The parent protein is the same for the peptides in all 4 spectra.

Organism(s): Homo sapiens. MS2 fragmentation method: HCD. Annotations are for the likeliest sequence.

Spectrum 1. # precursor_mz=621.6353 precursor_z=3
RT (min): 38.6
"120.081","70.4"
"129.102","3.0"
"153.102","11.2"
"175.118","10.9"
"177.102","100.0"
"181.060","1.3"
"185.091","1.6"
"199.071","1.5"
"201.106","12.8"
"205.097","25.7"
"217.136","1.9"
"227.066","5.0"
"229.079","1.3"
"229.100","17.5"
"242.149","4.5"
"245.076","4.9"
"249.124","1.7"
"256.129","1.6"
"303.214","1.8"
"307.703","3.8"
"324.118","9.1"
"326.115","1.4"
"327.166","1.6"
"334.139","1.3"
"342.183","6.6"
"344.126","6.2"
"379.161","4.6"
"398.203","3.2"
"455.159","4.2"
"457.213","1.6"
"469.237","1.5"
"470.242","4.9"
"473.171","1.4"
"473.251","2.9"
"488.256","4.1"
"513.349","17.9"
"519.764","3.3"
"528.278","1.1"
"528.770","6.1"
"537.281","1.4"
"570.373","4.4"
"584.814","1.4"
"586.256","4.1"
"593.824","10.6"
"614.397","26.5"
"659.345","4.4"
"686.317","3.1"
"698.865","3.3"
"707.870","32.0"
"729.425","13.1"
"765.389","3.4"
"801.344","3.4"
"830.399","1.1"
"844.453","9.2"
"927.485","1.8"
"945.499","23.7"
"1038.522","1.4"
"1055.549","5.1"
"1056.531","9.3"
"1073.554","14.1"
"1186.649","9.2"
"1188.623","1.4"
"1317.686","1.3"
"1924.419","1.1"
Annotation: y1 (175.118); y2 (303.214); y4 (513.349); y5 (614.397); y5^2 (307.703); y6 (729.425); y7 (844.453); y8 (945.499); y8^2 (473.251); y9 (1073.554); y9^2 (537.281); y10 (1186.649); y10^2 (593.824); y11 (1317.686); y11^2 (659.345); y12^2 (707.870); y13^2 (765.389); b2 (205.097); b3 (334.139); y8-H2O (927.485); y9-H2O (1055.549); y9-NH3 (1056.531); y9-H2O^2 (528.278); y9-NH3^2 (528.770); y10-H2O^2 (584.814); y12-H2O^2 (698.865); a2 (177.102); internal-PM-CO (201.106); internal-ED-H2O (227.066); internal-PM (229.100); internal-LQ (242.149); internal-ED (245.076); internal-PML (342.183); internal-DPM (344.126); internal-DPML (457.213); internal-PMLQ (470.242); internal-EDPM (473.171); internal-PMLQTD (686.317); imm. F (120.081)
Rank 1: GFEDPMLQTDDTPIKR
Confidence: high
Not ruled out: n/a

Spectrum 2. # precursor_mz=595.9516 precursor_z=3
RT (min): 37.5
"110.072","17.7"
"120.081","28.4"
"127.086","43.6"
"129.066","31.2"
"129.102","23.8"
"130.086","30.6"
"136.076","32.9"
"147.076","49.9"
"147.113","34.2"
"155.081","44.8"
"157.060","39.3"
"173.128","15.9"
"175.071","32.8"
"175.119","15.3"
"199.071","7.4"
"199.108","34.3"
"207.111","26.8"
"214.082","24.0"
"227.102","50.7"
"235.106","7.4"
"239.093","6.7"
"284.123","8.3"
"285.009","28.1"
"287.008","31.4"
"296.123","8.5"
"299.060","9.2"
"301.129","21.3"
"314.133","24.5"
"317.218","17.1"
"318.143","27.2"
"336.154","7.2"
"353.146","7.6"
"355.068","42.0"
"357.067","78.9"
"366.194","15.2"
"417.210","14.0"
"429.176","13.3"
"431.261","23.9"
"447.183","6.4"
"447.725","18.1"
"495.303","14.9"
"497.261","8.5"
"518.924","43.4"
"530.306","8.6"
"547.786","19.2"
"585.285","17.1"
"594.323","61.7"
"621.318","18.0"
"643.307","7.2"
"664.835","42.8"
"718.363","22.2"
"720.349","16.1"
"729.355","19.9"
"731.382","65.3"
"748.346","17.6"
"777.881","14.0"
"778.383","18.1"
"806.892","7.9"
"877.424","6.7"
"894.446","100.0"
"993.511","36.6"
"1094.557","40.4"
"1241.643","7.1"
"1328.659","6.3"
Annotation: y1 (147.113); y3 (317.218); y4 (431.261); y5 (594.323); y6 (731.382); y6^2 (366.194); y7 (894.446); y7^2 (447.725); y8 (993.511); y8^2 (497.261); y9 (1094.557); y9^2 (547.786); y10^2 (621.318); y11 (1328.659); y11^2 (664.835); y12^2 (729.355); y13^2 (777.881); y13^3 (518.924); b2 (175.071); y1-H2O (129.102); y1-NH3 (130.086); y7-NH3 (877.424); y12-H2O^2 (720.349); b2-H2O (157.060); b3-H2O (214.082); a2 (147.076); internal-GP-CO (127.086); internal-GP (155.081); internal-PE-CO (199.108); internal-SF-CO (207.111); internal-PE (227.102); internal-SF (235.106); internal-GPE (284.123); internal-PES-H2O (296.123); internal-YH (301.129); internal-PES (314.133); internal-SFT-H2O (318.143); internal-SFT (336.154); imm. H (110.072); imm. F (120.081); imm. Y (136.076); y13^2 13C (778.383)
Rank 1: SSGPESFTVYHYNGLK
Confidence: high
Not ruled out: n/a

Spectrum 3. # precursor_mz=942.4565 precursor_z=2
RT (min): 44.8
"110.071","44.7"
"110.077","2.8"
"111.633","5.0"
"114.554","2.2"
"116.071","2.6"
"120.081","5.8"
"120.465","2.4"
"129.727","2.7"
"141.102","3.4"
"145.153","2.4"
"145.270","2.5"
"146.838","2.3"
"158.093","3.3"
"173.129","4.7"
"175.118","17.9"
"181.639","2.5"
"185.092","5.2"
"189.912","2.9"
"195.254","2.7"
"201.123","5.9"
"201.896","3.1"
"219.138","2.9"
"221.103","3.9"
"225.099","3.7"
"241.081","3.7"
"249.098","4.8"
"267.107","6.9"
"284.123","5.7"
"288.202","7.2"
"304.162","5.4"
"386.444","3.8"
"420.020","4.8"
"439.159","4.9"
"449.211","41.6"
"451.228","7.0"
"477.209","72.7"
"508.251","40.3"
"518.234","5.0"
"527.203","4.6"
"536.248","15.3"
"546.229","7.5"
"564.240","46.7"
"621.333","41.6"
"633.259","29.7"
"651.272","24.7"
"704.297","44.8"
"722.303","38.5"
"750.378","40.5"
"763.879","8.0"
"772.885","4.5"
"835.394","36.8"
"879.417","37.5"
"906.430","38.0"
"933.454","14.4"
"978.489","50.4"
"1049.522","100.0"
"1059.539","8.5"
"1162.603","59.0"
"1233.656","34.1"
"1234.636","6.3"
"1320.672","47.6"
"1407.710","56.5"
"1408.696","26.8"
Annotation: y1 (175.118); y2 (304.162); y3 (451.228); y4 (508.251); y5 (621.333); y6 (750.378); y7 (879.417); y8 (978.489); y9 (1049.522); y10 (1162.603); y11 (1233.656); y12 (1320.672); y13 (1407.710); y14^2 (772.885); b4 (477.209); b5 (564.240); b6 (651.272); b7 (722.303); b8 (835.394); b9 (906.430); y1-NH3 (158.093); y14-H2O^2 (763.879); b5-H2O (546.229); b6-H2O (633.259); b7-H2O (704.297); a4 (449.211); a5 (536.248); precursor-H2O^2 (933.454); internal-HS (225.099); internal-EH-H2O (249.098); internal-EH (267.107); imm. H (110.071); imm. F (120.081)
Rank 1: [Gln->pyro-Glu]-QVEHSSALAVEELGFER
Confidence: high
Not ruled out: n/a

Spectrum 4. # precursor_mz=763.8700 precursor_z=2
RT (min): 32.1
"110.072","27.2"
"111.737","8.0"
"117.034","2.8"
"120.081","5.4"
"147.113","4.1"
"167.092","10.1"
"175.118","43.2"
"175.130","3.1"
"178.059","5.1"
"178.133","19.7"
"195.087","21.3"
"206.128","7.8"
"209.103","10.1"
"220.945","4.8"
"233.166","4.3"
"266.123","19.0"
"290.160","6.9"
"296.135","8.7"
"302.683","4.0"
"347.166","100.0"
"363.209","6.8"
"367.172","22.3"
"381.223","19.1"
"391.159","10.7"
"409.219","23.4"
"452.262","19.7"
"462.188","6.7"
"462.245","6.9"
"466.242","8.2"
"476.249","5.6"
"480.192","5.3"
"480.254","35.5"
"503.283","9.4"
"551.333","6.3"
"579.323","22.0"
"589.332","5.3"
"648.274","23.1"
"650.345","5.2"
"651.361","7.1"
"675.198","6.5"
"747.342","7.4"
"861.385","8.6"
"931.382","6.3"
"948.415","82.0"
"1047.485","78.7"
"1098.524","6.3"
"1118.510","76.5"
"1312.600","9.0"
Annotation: y1 (175.118); y3 (347.166); y4 (462.188); y5 (648.274); y6 (747.342); y7 (861.385); y8 (948.415); y9 (1047.485); y10 (1118.510); y12 (1312.600); b4 (409.219); b5 (480.254); b6 (579.323); y8-NH3 (931.382); b5-H2O (462.245); a4 (381.223); a5 (452.262); a6 (551.333); internal-GH-CO (167.092); internal-GH (195.087); internal-HA (209.103); internal-GHA (266.123); internal-TGH (296.135); internal-TGHA (367.172); imm. H (110.072)
Rank 1: LTGHAVSNVWDGDR
Confidence: high
Not ruled out: n/a

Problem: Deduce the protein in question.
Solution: Ubiquitin carboxyl-terminal hydrolase MINDY-3 (MINDY3, Q9H8M7).

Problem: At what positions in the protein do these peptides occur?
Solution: QVEHSSALAVEELGFER (132-148), LTGHAVSNVWDGDR (225-238), SSGPESFTVYHYNGLK (374-389), GFEDPMLQTDDTPIKR (408-423).

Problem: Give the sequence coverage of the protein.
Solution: That is 63 of 445 residues, so 14%.